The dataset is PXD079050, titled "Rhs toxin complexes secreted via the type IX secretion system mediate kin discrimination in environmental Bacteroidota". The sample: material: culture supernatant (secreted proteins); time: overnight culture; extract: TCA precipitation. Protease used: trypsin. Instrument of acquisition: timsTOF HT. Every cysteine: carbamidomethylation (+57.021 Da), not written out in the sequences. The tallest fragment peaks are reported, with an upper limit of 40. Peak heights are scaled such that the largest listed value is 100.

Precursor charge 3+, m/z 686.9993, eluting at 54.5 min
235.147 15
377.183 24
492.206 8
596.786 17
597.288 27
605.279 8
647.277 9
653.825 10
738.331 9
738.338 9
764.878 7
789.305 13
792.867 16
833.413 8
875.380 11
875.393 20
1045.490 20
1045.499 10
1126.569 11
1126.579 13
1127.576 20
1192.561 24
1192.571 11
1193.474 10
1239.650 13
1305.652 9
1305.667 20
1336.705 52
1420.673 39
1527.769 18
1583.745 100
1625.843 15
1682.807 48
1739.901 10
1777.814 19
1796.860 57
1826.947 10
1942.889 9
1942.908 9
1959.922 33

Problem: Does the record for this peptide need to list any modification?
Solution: No.

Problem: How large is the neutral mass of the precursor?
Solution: The m/z less the proton mass (1.00728), all multiplied by 3, is 2057.976 Da.

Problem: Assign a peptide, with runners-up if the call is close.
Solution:
- VYNVYDIFGLHEGEFEK - 0.99

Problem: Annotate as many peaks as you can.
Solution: a2 (235.147), b3 (377.183), y10(2+) (596.786), y6 (738.331), y7 (875.393), y9 (1045.499), y10 (1192.561), y11 (1305.652), y12 (1420.673), y13 (1583.745), y14 (1682.807), y15 (1796.860), y16-NH3 (1942.889), y16 (1959.922)